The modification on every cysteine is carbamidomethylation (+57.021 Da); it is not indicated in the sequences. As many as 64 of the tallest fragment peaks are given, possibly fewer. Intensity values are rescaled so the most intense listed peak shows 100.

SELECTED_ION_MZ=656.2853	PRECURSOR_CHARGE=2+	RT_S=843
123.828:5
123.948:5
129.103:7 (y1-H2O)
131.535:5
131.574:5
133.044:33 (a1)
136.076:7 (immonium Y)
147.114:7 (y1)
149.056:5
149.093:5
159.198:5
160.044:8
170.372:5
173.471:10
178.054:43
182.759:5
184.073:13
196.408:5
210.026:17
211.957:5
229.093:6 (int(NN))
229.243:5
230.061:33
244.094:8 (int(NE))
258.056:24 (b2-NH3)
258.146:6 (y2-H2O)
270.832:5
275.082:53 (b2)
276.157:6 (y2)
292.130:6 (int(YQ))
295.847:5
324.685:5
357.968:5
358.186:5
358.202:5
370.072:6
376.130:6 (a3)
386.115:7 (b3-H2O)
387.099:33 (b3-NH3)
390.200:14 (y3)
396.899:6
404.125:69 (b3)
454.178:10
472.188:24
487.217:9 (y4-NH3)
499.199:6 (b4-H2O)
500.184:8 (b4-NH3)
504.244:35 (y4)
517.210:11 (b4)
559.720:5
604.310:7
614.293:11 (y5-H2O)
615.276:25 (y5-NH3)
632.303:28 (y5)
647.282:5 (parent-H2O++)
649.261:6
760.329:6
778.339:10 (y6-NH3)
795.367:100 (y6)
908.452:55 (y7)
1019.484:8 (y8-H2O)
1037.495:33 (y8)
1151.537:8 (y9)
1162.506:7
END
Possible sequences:
#1 CNELYQNNEK | 0.99
Modifications: only the fixed ones | Molecular formula: C53H82N16O21S | Error: -0.1 ppm | Intensity explained: 69% | Bond coverage: 9 of 9 | Neutral mass: 1310.556 Da

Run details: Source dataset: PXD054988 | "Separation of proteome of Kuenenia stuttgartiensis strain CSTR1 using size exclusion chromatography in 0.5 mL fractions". The sample was taken from Candidatus Kuenenia stuttgartensis. Recorded for this sample: run type: fraction series; strain: CSTR1; material: cell extract; extract: size exclusion fraction F17 (0.5 mL); fraction: F17. The digest was prepared with trypsin. Measured on Orbitrap Fusion (HCD).